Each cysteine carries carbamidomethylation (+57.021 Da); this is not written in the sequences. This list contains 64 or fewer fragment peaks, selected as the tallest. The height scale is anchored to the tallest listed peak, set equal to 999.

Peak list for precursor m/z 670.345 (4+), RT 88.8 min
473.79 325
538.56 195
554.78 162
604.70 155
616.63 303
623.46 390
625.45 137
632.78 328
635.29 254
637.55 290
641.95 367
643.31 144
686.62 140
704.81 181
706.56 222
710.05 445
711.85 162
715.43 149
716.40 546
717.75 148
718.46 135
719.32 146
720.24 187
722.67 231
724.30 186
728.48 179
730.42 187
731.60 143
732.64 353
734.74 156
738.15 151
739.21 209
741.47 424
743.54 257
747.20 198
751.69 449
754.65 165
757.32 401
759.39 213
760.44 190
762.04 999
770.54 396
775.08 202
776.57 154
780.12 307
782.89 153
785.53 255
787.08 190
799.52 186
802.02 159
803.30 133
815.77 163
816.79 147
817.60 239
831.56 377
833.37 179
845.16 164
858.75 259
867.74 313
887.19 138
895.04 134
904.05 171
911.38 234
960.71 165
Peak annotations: {"718.46": "y6", "751.69": "y13^2+", "730.42": "b6", "867.74": "y15^2+ or b15^2+"}
Top candidate: DCLRANKSTMAWGLEARVPFLDK, almost certain
Mods: only the fixed ones | Formula: C117H188N34O34S2 | Explained intensity: 7% | Bond coverage: 3 of 22 | Protein's organism: Schizosaccharomyces pombe | Neutral mass: 2677.351 Da | Order taken from the database: D1-N6, K7-M10, A11-R17, V18-K23

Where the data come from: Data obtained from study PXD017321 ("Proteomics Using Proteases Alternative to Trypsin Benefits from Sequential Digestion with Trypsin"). Source organism: Schizosaccharomyces pombe OY26. Conditions of this sample: strain: oy26; material: whole cell lysate; extract: in-gel digest with AspN. Digest: Asp-N. Instrument used: LTQ Orbitrap Elite. Fragmentation used: CID. Fragment m/z values are accurate only to about 0.5.